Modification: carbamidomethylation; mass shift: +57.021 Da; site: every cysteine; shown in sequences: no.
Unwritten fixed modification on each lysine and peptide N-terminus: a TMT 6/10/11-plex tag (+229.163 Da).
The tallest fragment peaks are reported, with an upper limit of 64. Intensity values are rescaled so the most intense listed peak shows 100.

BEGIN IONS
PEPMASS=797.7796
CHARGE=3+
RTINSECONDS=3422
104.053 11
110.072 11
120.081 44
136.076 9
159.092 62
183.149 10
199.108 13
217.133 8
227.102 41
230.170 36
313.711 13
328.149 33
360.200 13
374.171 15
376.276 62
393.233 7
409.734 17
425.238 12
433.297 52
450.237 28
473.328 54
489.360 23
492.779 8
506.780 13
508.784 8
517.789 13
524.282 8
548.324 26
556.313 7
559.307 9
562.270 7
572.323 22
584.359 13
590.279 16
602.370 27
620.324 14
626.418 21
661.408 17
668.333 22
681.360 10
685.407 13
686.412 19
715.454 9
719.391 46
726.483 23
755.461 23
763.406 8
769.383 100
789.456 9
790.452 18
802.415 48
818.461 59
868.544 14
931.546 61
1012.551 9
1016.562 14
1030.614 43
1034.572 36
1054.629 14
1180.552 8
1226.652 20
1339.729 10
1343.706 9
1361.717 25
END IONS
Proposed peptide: EVNFVLVPETPFELDGK
Confidence: 0.99
Also possible: none close
Mods: only the fixed ones
Precursor error: +1.3 ppm
Share of listed intensity explained: 45%
Bond coverage: 11 of 16
Species: Oceanidesulfovibrio marinus
Fragment matches: 376.276 [y1] | 433.297 [y2] | 548.324 [y3] | 661.408 [y4] | 790.452 [y5] | 1034.572 [y7] | 517.789 [y7²⁺] | 1361.717 [y10] | 681.360 [y10²⁺] | 572.323 [b3] | 719.391 [b4] | 818.461 [b5] | 931.546 [b6] | 1030.614 [b7] | 1016.562 [y7-H2O] | 508.784 [y7-H2O²⁺] | 559.307 [y8-H2O²⁺] | 1343.706 [y10-H2O] | 328.149 [internal PET] | 374.171 [internal PFE] | 120.081 [imm F] | 230.170 [whole tag]
Looks chimeric with: GTAEVDPIVDIWIEHLK, 3+, precursor 798.46. Ions: 489.360 [y2] | 626.418 [y3] | 755.461 [y4] | 802.415 [b6] | 868.544 [y5] | 1012.551 [b8] | 1054.629 [y6] | 1226.652 [b10] | 1339.729 [b11]

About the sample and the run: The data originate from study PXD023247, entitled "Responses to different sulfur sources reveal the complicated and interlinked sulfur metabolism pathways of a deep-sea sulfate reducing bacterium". In terms of species, the sample is from Oceanidesulfovibrio marinus. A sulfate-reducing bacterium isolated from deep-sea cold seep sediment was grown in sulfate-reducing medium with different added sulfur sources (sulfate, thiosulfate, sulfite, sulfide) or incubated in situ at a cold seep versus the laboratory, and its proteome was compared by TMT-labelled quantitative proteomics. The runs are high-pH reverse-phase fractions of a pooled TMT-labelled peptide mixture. Experimental condition: run type: fraction series; strain: CS1; material: cells. The proteins underwent trypsin digestion. The measurements used Q Exactive Plus as the mass spectrometer and HCD for fragmentation.